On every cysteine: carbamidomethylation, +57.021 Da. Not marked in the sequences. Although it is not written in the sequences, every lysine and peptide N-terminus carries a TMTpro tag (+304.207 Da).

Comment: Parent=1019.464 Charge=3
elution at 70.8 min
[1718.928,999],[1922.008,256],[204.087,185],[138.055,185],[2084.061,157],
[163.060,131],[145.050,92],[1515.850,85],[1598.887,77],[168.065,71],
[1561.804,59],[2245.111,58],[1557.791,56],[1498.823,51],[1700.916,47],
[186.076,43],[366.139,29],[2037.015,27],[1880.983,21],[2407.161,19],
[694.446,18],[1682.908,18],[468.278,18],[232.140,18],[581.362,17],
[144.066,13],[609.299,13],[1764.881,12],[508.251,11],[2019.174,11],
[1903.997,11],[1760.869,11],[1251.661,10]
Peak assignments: 232.14 is y2, 508.25 is y4, 609.30 is y5, 468.28 is b1, 581.36 is b2, 694.45 is b3, 138.06 is HexNAc fragment oxonium, 144.07 is HexNAc fragment oxonium, 168.07 is HexNAc-2H2O oxonium, 186.08 is HexNAc-H2O oxonium, 204.09 is HexNAc oxonium, 366.14 is HexHexNAc oxonium, 1515.85 is Y0, 1718.93 is Y1, 1922.01 is Y2, 2084.06 is Y3
Top candidate: YLIN[Glycan:HexNAc2Hex7]VTFEGR
ID confidence: 90%
Chemical formula: C122[13C]7H207N17[15N]2O64
Calculated mass: 3055.3703 Da
Intensity explained: 75%
Backbone bonds with an ion: 6 of 9
Source protein: Glutamate receptor ionotropic, NMDA 2B (Grin2b, Q00960)
Location: 338-347
Neutral mass: 3055.370 Da
Order not shown by the fragments: N4-V5, F7-E8, G9-R10

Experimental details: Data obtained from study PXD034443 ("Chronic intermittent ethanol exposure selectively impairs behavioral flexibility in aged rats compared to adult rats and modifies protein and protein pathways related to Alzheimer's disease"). The sample was obtained from Rattus norvegicus. Experimental condition: material: hippocampus; time: aged (70 weeks old at start); tmt mix: ethanol gavage and water gavage rats; fraction: 7. The digest was prepared with trypsin. Acquisition instrument: Q Exactive HF.